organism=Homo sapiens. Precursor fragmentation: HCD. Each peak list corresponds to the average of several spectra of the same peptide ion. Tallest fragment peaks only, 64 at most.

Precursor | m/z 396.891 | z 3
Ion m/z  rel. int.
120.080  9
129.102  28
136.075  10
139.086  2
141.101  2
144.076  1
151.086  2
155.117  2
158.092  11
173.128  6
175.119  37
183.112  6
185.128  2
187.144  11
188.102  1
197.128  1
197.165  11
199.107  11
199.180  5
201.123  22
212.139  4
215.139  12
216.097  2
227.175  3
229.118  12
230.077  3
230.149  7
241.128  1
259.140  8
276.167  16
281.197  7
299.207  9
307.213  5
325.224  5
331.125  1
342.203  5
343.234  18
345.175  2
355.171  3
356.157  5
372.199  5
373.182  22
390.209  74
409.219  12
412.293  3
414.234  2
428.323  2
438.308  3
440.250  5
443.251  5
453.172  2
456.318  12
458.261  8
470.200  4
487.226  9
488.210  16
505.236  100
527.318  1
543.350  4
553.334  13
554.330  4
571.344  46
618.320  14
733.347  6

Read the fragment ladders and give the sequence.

Precursor (3+) at m/z 396.891: neutral mass 1187.651 Da.

Here is the y series, read from the C-terminus and starting from water plus a proton (19.018):
y1 175.119: +156.101 = R
y2 276.167: +101.048 = T
y3 390.209: +114.042 = N
y4 505.236: +115.027 = D
y5 618.320: +113.084 = L/I
y6 733.347: +115.027 = D
From the last y ion to the intact peptide (MH+): 455.31 = a gap, left open

b ions read from the N-terminal end; the starting point is a proton (1.007):
b2 230.149: +229.142 = a gap consistent with K + T
b3 343.234: +113.085 = L/I
b4 456.318: +113.084 = L/I
b5 571.344: +115.026 = D

So far the sequence reads <229.142>LLDLDNTR, with masses in place of the unread parts. Mass does not tell L from I, so L stands for either.

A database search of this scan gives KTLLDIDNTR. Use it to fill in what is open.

- KT: calculated 229.143, observed 229.142
The peptide's calculated mass is 1187.651 Da.

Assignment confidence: 99%
Explained peaks: y4 505.236, y3 390.209, b5 571.344, y1 175.119, internal LD-CO 201.123, y3-NH3 373.182, b3 343.234, y2 276.167, y4-NH3 488.210, y5 618.320, b5-H2O 553.334, internal LD 229.118, internal TL 215.139, b4 456.318, internal TL-CO 187.144, y1-NH3 158.092, y4-H2O 487.226, y2-NH3 259.140, b2 230.149, y6 733.347, internal TLLD 443.251, b3-H2O 325.224, internal LL-CO 199.180, internal LLD 342.203, y3-H2O 372.199, a5 543.350, b2-H2O 212.139, b5-H2O isotope 554.330, b4-H2O 438.308, internal DN 230.077, internal LL 227.175, a4 428.323, internal NT 216.097, internal NT-CO 188.102, internal DNT 331.125, internal TL-H2O 197.128